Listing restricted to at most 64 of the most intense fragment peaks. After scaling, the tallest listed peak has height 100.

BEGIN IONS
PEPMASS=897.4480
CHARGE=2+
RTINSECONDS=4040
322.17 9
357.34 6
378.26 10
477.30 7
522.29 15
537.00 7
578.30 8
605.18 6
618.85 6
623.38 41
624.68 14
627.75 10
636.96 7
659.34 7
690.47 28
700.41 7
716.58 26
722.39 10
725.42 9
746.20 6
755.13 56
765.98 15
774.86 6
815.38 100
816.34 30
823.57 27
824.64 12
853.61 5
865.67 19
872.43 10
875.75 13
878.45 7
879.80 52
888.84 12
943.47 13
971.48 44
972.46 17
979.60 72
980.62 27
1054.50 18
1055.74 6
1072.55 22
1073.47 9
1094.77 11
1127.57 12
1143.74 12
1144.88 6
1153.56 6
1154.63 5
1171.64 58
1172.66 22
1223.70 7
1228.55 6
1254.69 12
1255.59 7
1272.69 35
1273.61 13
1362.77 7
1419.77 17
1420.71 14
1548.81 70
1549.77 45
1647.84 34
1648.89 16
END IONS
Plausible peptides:
#1 GVEEREDGVTVTFEVK - confident
PTMs: none | Formula: C77H124N20O29 | Calculated mass: 1792.8843 Da | Mass error: -1.6 ppm | Share of listed intensity explained: 77% | Protein's organism: Thermaerobacillus caldiproteolyticus
Marked peaks: 522.29 (y4); 623.38 (y5); 722.39 (y6); 823.57 (y7); 979.60 (y9); 1094.77 (y10); 1223.70 (y11); 690.47 (y12(2+)); 755.13 (y13(2+)); 700.41 (b6); 815.38 (b7); 872.43 (b8); 971.48 (b9); 1072.55 (b10); 537.00 (b10(2+)); 1171.64 (b11); 1272.69 (b12); 636.96 (b12(2+)); 1419.77 (b13); 1548.81 (b14); 774.86 (b14(2+)); 1647.84 (b15); 357.34 (y3-H2O); 1362.77 (y12-NH3); 1054.50 (b10-H2O); 1153.56 (b11-H2O); 1254.69 (b12-H2O); 943.47 (a9); 888.84 (prec-H2O(2+)); 816.34 (b7 13C); 824.64 (y7 13C); 972.46 (b9 13C); 980.62 (y9 13C); 1073.47 (b10 13C); 1172.66 (b11 13C); 1273.61 (b12 13C); 1420.71 (b13 13C); 1549.77 (b14 13C); 1648.89 (b15 13C)

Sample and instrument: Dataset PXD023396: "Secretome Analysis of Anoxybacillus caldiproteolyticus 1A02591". The origin of the sample is Thermaerobacillus caldiproteolyticus. Sample conditions: strain: 1A02591; material: culture supernatant (secretome); medium: casein medium (0.3% casein, 0.2% yeast extract, artificial seawater, pH 7.5); time: 12 h growth at 55°C; extract: TCA/acetone precipitated proteins, trypsin digest; genome: JAEILW000000000. Enzyme: trypsin. Recorded with CID fragmentation (instrument: LTQ Orbitrap Elite). Expect fragment mass errors of up to 0.5 m/z.